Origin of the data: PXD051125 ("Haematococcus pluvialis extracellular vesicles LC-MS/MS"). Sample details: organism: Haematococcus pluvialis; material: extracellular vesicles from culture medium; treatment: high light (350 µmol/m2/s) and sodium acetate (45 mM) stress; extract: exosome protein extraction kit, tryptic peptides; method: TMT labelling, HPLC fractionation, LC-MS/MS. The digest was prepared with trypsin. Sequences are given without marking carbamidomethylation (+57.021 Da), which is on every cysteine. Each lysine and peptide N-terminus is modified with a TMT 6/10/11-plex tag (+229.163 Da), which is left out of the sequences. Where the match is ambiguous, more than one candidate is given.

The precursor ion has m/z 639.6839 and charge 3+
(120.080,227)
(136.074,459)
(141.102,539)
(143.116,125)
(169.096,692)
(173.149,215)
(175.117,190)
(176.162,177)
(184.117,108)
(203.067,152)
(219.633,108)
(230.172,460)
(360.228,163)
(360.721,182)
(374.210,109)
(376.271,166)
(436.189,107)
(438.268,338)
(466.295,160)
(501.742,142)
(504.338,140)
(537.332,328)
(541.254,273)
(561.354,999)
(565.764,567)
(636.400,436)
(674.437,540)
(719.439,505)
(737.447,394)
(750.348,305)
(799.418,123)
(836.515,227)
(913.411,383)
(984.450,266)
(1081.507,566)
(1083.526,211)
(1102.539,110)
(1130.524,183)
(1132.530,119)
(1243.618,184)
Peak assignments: y1 +R (175.117), y3 +AQ (374.210), y6 +FND (750.348), y7 +Y (913.411), y8 +A (984.450), y9 +P (1081.507), y9^2 (541.254), b1^2 +H (184.117), b2 +A (438.268), b2^2 (219.633), b3 +V (537.332), b4 +V (636.400), b5 +T (737.447), b6 +V (836.515), b5-H2O (719.439), b13-NH3^2 (799.418), internal PA-CO (141.102), internal PA (169.096), F immonium (120.080), Y immonium (136.074)
Plausible peptides:
#1 HAVVTVPAYFNDAQR (prob. 0.90)
Modifications: only the fixed ones | Elemental formula: C84[13C]4H134N23[15N]O24 | Error: +10.0 ppm | Explained intensity: 56% | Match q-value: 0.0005 | Measured neutral mass: 1916.030 Da | Residues the ladder does not order: F10-D12, A13-Q14